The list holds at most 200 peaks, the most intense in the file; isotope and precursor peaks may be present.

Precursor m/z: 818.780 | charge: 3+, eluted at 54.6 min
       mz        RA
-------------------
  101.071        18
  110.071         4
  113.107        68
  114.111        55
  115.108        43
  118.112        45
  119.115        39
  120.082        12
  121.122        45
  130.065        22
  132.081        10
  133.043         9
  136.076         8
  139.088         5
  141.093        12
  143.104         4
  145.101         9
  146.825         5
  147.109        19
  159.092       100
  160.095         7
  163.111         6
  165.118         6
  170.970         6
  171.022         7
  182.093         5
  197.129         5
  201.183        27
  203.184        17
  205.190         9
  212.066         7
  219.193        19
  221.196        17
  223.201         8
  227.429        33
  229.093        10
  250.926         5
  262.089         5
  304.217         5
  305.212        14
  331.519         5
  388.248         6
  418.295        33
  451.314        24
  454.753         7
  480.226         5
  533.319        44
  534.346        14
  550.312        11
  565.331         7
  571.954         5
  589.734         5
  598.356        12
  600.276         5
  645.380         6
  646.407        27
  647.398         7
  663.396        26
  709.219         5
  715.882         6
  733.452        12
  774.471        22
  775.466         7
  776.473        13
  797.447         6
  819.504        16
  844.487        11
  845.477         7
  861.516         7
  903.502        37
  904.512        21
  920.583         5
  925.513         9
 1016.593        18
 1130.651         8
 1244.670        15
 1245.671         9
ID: (+304.21)-IDLQEINNWVQAQM(+15.99)K(+304.21)
Probability: 99%
Could also be: none
Calculated mass: 2453.3198 Da
Bonds covered: 12 of 14
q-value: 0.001
Assignments: [(101.07, "imm(Q)"), (113.11, "tag reporter"), (114.11, "tag reporter"), (115.11, "tag reporter"), (118.11, "tag reporter"), (119.12, "tag reporter"), (121.12, "tag reporter"), (159.09, "imm(W)"), (160.10, "imm(W) iso1"), (229.09, "internal NN"), (305.21, "intact tag"), (418.30, "b1"), (451.31, "y1"), (454.75, "y5-NH3++"), (533.32, "b2"), (598.36, "y2"), (646.41, "b3"), (733.45, "y4-CH4SO"), (774.47, "b4"), (797.45, "y4"), (903.50, "b5"), (904.51, "b5 iso1"), (925.51, "y5"), (1016.59, "b6"), (1130.65, "b7"), (1244.67, "b8"), (1245.67, "b8 iso1")]

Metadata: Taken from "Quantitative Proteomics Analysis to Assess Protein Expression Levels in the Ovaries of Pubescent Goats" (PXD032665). The sample comes from Capra hircus. Sample details: strain: Anhui white goat; material: ovary; itraq mix: prepubertal and pubertal ovaries. The digest was prepared with trypsin. Instrument: Q Exactive HF.